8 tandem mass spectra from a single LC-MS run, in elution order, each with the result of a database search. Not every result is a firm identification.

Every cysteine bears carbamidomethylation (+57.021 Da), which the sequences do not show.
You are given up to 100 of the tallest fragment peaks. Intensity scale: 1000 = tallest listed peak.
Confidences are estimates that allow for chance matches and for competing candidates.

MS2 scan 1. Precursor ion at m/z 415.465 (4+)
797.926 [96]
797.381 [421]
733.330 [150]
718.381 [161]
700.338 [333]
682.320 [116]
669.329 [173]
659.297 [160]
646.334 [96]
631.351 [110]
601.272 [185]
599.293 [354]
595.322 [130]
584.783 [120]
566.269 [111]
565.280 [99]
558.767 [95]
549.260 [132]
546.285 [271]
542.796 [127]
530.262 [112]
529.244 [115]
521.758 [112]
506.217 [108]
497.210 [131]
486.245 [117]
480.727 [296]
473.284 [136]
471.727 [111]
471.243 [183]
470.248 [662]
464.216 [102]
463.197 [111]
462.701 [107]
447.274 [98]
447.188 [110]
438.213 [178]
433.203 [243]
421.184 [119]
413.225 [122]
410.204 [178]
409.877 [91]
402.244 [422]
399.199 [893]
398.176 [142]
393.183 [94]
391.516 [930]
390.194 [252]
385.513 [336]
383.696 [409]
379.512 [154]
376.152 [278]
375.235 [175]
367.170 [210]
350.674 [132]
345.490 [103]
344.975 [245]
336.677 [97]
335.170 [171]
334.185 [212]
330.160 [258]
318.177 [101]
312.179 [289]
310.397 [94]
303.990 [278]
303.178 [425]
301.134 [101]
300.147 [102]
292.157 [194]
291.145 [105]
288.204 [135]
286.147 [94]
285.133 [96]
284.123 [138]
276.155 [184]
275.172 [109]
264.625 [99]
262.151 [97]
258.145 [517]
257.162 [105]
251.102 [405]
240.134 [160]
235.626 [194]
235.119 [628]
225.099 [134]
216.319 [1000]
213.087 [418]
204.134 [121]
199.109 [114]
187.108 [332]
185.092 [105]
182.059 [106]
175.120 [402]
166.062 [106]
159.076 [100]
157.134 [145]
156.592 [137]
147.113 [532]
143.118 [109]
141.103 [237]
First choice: PHVLADGNHSSAAVQR
How sure: 0.90
Next best: -
Formula: C69H111N25O23
Calculated monoisotopic mass: 1657.8285 Da
Share of listed intensity explained: 14%
Source protein: Afadin (AFDN, A0A3Q1M9W3)
Precursor neutral mass: 1657.831 Da
Order taken from the database: P1-H2, A5-H9, S11-A12
Fragment assignments: y1 (175.12), b2 (235.12), y2-NH3 (286.15), y2 (303.18), b3 (334.19), b7-H2O++ (336.68), y3 (402.24), b4 (447.27), y4 (473.28), b11-H2O++ (549.26), b12-H2O++ (584.78), y6 (631.35), y7 (718.38)

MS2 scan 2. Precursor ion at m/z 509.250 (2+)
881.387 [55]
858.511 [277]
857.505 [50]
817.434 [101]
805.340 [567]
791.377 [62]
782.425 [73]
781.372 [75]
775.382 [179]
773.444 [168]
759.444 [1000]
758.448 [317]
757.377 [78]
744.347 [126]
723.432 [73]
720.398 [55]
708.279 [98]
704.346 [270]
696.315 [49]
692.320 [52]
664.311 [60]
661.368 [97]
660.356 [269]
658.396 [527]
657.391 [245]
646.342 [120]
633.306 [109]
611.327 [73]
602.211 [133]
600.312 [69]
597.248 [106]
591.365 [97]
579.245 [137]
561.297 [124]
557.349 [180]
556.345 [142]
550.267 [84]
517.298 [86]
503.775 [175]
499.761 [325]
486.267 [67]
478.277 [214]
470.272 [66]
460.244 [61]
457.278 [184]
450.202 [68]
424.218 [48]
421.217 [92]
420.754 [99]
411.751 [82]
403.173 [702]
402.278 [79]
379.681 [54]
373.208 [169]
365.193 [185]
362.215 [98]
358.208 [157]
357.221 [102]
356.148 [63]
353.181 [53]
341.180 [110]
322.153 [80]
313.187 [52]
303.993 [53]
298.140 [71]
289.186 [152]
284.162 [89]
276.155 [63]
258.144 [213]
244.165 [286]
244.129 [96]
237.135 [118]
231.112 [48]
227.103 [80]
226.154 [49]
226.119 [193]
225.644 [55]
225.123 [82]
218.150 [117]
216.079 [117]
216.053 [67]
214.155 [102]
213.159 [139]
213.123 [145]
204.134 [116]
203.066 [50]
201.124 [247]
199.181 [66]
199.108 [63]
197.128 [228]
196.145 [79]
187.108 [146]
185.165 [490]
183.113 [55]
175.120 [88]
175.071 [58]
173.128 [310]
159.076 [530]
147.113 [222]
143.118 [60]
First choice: VIPEEMN[Deamidated]GK
How sure: 0.95
Next best: -
Formula: C43H72N10O16S
Calculated monoisotopic mass: 1016.4848 Da
Share of listed intensity explained: 17%
Source protein: Protein 4.1 (EPB41L2, A0A3Q1LWK1)
Precursor neutral mass: 1016.485 Da
Order taken from the database: V1-I2, P3-E4, M6-N7
Fragment assignments: y1 (147.11), a2 (185.17), y2-NH3 (187.11), y2 (204.13), b2 (213.16), y7++ (403.17), y4 (450.20), y5 (579.25), y7 (805.34)

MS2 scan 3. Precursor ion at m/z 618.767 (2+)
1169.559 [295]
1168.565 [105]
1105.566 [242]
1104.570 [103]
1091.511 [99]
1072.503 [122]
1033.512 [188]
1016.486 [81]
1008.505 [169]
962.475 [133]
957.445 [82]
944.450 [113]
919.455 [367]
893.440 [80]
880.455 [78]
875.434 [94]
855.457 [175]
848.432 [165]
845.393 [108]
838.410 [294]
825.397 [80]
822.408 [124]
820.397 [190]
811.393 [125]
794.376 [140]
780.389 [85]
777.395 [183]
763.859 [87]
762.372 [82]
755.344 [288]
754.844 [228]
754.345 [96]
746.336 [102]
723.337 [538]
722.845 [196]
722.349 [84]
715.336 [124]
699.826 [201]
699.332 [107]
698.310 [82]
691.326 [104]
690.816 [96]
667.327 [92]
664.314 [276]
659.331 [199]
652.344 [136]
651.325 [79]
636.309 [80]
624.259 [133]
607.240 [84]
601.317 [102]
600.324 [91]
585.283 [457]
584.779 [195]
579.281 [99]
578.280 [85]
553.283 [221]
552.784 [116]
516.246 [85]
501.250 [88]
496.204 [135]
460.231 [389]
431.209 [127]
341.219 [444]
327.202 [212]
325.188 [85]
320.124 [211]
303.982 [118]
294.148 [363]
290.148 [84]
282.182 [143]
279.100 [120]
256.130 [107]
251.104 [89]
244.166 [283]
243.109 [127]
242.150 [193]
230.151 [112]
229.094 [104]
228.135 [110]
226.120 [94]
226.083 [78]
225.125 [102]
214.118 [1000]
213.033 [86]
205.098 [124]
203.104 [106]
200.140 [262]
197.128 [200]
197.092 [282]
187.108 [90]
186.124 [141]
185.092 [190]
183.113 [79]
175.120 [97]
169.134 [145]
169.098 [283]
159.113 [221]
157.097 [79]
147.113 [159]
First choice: YDYGTLDNM[Oxidation]K picked at isotope +1
How sure: 0.50
Next best: -
Precursor neutral mass: 1235.519 Da (M+1 peak)
Fragment assignments: y1 (147.11), y2-CH4SO (230.15), a2 (251.10), b2 (279.10), y2 (294.15), y5 (636.31), y7 (794.38), y8-CH4SO (893.44), y8 (957.45)

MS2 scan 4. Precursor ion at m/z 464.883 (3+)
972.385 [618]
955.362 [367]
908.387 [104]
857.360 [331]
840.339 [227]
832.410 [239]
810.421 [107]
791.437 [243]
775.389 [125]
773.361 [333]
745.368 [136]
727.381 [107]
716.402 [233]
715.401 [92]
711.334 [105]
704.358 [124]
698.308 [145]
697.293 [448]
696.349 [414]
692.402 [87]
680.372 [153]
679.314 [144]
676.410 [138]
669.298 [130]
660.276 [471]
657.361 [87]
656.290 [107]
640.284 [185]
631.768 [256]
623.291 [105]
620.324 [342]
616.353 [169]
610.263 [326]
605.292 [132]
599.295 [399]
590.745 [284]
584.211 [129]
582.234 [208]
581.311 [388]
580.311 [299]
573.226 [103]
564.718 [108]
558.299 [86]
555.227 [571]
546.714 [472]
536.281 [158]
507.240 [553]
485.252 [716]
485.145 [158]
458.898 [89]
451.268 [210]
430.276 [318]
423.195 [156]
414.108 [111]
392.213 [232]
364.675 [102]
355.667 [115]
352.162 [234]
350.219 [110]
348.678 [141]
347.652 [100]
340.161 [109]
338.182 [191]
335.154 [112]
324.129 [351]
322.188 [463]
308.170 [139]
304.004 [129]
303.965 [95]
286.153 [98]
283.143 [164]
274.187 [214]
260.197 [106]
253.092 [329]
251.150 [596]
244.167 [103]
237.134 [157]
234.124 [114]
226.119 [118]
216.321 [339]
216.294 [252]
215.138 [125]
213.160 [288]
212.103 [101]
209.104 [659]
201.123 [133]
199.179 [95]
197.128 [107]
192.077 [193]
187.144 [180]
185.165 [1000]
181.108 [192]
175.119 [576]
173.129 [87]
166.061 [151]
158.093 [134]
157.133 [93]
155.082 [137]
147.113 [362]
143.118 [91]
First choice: unassigned
Precursor neutral mass: 1391.627 Da

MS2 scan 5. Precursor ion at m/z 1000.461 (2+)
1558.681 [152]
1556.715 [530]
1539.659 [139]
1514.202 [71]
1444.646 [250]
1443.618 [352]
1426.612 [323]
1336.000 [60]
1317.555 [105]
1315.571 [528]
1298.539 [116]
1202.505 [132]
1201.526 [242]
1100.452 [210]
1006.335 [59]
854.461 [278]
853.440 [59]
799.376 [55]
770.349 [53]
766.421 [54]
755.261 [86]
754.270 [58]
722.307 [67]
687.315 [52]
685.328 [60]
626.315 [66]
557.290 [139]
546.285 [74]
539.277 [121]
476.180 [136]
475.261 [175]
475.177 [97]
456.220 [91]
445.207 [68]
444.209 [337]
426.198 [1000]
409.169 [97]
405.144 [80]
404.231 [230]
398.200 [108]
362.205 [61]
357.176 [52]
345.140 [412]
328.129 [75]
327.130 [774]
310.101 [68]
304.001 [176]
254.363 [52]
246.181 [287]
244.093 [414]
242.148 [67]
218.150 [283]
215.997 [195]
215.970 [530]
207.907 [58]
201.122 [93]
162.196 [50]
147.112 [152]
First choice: DQTVIQNT[Dehydrated]DGNNNEAWAK
How sure: 0.30
Next best: DQTVIQNTD[Dehydrated]GNNNEAWAK (prob. 0.25); DQTVIQNTDGNNNE[Dehydrated]AWAK (prob. 0.25)
The peaks do not settle the modification site.
Source protein: Serotransferrin (TF, Q29443)
Precursor neutral mass: 1998.907 Da
Fragment assignments, assuming the first: y1 (147.11), y2-NH3 (201.12), y2 (218.15), internal IQ (242.15), b2 (244.09), b3-H2O (327.13), b3 (345.14), y3 (404.23), b4-H2O (426.20), b4 (444.21), y4 (475.26), b5-H2O (539.28), b5 (557.29), y13++ (722.31), y14-NH3++ (770.35), y11 (1201.53), y12-NH3 (1298.54), y12 (1315.57), y13-NH3 (1426.61), y13 (1443.62), y14-NH3 (1539.66), y14 (1556.72)

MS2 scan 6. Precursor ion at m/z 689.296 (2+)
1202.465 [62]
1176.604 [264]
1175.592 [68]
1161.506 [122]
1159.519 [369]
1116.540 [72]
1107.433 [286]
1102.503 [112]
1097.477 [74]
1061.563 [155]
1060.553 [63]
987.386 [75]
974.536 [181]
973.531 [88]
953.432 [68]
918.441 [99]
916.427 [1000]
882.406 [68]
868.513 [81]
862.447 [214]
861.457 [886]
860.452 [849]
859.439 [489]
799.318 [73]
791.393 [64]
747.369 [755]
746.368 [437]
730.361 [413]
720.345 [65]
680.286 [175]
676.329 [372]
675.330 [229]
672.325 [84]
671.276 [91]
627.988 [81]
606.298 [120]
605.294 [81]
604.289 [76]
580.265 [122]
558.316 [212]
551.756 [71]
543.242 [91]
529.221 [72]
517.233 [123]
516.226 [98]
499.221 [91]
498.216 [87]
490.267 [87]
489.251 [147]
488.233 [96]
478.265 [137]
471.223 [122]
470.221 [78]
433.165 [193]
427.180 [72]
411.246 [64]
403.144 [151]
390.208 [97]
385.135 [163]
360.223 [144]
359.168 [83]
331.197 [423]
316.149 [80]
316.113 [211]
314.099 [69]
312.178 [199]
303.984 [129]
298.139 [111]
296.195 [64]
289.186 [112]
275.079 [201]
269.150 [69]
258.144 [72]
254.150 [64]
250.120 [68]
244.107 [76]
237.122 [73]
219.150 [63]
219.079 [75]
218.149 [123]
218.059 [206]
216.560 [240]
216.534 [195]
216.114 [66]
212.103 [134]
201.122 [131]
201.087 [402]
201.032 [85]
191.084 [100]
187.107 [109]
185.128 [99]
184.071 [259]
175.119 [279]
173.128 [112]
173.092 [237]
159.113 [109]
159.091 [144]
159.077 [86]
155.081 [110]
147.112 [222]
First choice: GCGWGEGDFVHR picked at isotope +1
How sure: 0.99
Next best: -
Formula: C59H81N19O18S
Calculated monoisotopic mass: 1375.5728 Da
Share of listed intensity explained: 22%
Source protein: EPM2A interacting protein 1 (EPM2AIP1, A0AAA9T2N9)
Precursor neutral mass: 1376.577 Da (M+1 peak)
Order taken from the database: G1-C2, G5-E6, G7-D8
Fragment assignments: imm(W) (159.09), y1 (175.12), b2 (218.06), b3 (275.08), y2 (312.18), y3 (411.25), y9-NH3++ (543.24), y9++ (551.76), y4 (558.32), y10++ (580.27), parent-NH3++ (680.29), y6 (730.36), y8 (916.43), y9 (1102.50), y10 (1159.52), b11 (1202.47)

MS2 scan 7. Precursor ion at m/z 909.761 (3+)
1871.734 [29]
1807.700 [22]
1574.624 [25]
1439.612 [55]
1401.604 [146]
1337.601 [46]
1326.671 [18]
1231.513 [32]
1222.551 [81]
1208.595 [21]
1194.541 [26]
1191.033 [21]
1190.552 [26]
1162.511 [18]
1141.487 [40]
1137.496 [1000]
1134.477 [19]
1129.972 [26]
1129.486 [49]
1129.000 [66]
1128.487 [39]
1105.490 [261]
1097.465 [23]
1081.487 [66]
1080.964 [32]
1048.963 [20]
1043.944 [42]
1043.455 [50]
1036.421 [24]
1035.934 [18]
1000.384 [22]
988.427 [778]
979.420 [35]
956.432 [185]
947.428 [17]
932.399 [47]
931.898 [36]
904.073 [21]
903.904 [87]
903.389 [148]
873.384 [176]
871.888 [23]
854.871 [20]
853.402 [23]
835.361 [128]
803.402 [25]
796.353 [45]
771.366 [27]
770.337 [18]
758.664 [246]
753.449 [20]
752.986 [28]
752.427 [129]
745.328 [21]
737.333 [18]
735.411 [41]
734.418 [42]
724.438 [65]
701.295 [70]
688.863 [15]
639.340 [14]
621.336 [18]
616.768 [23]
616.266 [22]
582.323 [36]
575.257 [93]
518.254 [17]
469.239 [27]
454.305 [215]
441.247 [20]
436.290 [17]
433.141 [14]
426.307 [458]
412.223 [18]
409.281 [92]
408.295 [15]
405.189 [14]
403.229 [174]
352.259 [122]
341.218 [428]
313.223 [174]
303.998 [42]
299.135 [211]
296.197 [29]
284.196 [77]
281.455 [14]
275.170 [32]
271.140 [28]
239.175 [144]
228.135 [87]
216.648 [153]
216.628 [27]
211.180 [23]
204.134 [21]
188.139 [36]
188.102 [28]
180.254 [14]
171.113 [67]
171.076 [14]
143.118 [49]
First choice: GLLGLP[Oxidation]GQP[Oxidation]GPP[Oxidation]GHP[Oxidation]GPP[Oxidation]GEP[Oxidation]GM[Oxidation]DGAAGK
How sure: 0.75
Next best: -
Precursor neutral mass: 2726.261 Da
Fragment assignments: a2 (143.12), internal P[Oxidation]G (171.08), b2 (171.11), y2 (204.13), y3 (275.17), b3 (284.20), internal P[Oxidation]GQ (299.14), a4 (313.22), b4 (341.22), y5 (403.23), internal PP[Oxidation]GH (405.19), a5 (426.31), internal P[Oxidation]GM[Oxidation]D (433.14), b5-H2O (436.29), b5 (454.31), y6 (518.25), internal P[Oxidation]GPP[Oxidation]GH (575.26), y13++ (616.27), y13++ iso1 (616.77), y15++ (701.30), a8 (724.44), b8-H2O (734.42), b8-NH3 (735.41), b8 (752.43), y9-CH4SO (771.37), y9 (835.36), y18++ (854.87), y19++ (903.39), parent-NH3+++ (904.07), y20++ (931.90), y20++ iso1 (932.40), y21-CH4SO++ (956.43), y21-H2O++ (979.42), y21++ (988.43), y22-H2O++ (1043.46), y22-NH3++ (1043.94), y23-CH4SO++ (1048.96), y23++ (1080.96), y24-CH4SO++ (1105.49), y24-H2O++ (1128.49), y12 (1134.48), y24++ (1137.50), y26++ (1222.55), y13 (1231.51), b14 (1326.67), y15-CH4SO (1337.60), y15 (1401.60)

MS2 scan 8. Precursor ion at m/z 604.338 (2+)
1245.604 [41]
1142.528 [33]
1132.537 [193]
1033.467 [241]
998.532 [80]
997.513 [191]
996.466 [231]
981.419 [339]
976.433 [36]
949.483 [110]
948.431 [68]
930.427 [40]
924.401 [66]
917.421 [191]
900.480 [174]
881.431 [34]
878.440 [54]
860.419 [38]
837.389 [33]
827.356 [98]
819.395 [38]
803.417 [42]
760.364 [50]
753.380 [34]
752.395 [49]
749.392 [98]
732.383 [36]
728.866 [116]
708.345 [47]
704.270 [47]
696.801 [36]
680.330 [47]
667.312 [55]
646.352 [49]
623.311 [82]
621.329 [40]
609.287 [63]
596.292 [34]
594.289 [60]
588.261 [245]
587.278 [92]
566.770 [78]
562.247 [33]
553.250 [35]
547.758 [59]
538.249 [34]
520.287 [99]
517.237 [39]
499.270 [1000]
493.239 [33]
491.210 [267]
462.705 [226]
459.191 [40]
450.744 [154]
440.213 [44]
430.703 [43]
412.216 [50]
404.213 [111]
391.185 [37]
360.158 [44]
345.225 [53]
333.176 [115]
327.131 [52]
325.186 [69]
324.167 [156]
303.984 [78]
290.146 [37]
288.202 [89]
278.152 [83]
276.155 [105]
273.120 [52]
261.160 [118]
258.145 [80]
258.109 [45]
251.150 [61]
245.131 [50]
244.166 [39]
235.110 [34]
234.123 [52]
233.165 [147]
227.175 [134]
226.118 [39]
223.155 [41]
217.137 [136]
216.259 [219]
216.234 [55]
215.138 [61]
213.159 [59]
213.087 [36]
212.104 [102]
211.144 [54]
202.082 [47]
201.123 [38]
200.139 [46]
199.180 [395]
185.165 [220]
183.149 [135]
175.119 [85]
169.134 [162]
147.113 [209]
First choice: PIPPASVEELR
How sure: 0.99
Next best: -
Formula: C54H90N14O17
Calculated monoisotopic mass: 1206.6608 Da
Share of listed intensity explained: 20%
Source protein: Translocase of outer mitochondrial membrane 34 (TOMM34, A0ABI0NLH2)
Precursor neutral mass: 1206.661 Da
Order taken from the database: P1-I2, S6-E9
Fragment assignments: y1 (175.12), a2 (183.15), b2 (211.14), y2 (288.20), y8++ (450.74), y9++ (499.27), y6 (732.38), y7 (803.42), y8 (900.48), y9 (997.51)

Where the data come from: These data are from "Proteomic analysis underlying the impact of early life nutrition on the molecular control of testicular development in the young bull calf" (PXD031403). The sample is from Bos taurus. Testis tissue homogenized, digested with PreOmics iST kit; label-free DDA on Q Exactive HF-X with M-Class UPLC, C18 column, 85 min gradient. Sample details: material: testes parenchyma. The protease used was trypsin. Fragmentation was done with HCD.